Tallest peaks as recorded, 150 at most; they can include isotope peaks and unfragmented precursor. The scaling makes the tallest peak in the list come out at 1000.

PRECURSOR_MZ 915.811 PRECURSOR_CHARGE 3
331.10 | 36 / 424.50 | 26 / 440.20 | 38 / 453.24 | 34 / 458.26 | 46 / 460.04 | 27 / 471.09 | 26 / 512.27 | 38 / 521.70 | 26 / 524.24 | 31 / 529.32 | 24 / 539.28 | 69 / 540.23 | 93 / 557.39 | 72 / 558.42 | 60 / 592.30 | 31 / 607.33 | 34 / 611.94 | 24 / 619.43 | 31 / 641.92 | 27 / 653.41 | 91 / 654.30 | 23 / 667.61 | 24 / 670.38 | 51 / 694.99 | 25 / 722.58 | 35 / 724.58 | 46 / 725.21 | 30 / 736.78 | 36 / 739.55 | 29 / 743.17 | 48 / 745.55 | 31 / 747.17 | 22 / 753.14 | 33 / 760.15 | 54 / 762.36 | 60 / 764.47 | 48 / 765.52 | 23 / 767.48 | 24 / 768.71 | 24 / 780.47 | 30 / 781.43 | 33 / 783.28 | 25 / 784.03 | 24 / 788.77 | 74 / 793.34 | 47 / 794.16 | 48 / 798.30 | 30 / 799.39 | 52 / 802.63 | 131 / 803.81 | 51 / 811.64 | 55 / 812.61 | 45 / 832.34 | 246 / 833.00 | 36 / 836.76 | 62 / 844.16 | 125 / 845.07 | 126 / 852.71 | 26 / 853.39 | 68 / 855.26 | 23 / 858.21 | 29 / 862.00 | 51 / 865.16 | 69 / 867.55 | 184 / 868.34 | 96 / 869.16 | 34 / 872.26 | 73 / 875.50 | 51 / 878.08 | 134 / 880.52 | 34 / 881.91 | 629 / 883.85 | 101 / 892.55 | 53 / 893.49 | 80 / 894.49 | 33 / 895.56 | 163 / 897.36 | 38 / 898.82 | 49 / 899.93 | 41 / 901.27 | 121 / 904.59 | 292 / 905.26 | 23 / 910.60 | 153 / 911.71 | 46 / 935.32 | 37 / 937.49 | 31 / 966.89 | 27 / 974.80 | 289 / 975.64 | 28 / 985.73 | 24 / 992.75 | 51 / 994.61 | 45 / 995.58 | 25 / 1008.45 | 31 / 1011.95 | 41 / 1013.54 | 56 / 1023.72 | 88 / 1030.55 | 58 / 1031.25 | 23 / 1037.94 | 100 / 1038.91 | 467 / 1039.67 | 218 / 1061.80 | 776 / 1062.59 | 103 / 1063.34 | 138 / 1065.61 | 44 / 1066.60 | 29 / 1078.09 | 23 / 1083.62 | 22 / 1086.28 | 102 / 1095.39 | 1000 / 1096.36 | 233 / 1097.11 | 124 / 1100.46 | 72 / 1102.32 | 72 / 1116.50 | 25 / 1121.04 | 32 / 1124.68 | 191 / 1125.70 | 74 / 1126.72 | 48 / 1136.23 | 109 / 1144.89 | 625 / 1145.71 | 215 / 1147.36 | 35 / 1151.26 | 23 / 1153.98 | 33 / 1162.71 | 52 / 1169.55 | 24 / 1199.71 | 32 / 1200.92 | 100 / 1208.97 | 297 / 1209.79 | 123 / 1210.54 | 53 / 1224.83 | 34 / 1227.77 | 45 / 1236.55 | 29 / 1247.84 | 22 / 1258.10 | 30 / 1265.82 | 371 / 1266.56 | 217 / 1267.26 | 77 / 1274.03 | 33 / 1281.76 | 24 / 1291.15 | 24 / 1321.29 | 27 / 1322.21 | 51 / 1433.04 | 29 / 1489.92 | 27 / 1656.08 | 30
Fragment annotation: [(910.60, "y7"), (1023.72, "y8"), (1124.68, "y9"), (832.34, "y15++"), (867.55, "y16++"), (974.80, "y18++"), (1038.91, "y19++"), (1095.39, "y20++"), (1144.89, "y21++"), (1208.97, "y22++"), (1265.82, "y23++"), (844.16, "y23+++"), (878.08, "y24+++"), (458.26, "b4"), (557.39, "b5"), (670.38, "b6"), (1083.62, "b10"), (1227.77, "b12"), (893.49, "y7-NH3"), (1086.28, "y20-H2O++"), (540.23, "b5-NH3"), (653.41, "b6-NH3"), (802.63, "b16-H2O++"), (654.30, "b6-NH3 isotope"), (894.49, "y7-NH3 isotope"), (911.71, "y7 isotope"), (1125.70, "y9 isotope")]
Leading candidate: NTNQVIQTLASGAHSVTIPYNIFEK (0.99)
Mods: none; Molecular formula: C122H193N33O39; Intensity explained: 39%; Observed mass: 2744.411 Da

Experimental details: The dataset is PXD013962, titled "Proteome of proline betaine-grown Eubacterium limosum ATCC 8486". The specimen is from Eubacterium limosum. Recorded for this sample: strain: ATCC 8486; material: cells; medium: defined medium with 50 mM proline betaine; treatment: growth substrate proline betaine. Proteins were subjected to digestion with trypsin. MS/MS acquired on Orbitrap Fusion. MS2 resolution: low (0.5 m/z tolerance).